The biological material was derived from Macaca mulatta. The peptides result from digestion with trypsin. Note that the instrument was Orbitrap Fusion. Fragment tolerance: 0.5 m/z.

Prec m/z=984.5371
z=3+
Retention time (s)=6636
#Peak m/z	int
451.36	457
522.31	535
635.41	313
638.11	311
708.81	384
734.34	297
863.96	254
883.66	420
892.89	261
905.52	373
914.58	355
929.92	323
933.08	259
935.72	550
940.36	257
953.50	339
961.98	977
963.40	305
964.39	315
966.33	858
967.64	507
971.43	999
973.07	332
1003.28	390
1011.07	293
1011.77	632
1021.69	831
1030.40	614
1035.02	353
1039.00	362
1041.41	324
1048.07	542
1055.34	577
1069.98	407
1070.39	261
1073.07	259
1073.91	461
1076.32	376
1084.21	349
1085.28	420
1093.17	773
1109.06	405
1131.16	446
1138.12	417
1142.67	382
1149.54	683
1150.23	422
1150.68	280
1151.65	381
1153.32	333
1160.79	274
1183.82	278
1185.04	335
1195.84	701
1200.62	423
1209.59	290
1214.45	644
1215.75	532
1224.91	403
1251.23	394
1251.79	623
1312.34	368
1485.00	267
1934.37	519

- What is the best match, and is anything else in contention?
  1. [TMTpro]-VGADNHMLPLDC[Carbamidomethyl]VTLQTFLAK[TMTpro]	0.99

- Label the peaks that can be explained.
  451.36 (y1) | 522.31 (y2) | 635.41 (y3) | 883.66 (y5) | 1011.77 (y6) | 1485.00 (y10) | 905.52 (y13++) | 1153.32 (y17++) | 1142.67 (b8) | 863.96 (b13++) | 914.58 (b14++) | 971.43 (b15++) | 1035.02 (b16++) | 1215.75 (b19++) | 1251.23 (b20++)

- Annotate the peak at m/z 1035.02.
  m/z 1035.02 represents b16++, namely the first 16 residues (VGADNHMLPLDCVTLQ), charge 2+.

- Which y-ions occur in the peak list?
  y1, y2, y3, y5, y6, y10, y13 and y17.

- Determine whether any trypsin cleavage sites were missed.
  Zero.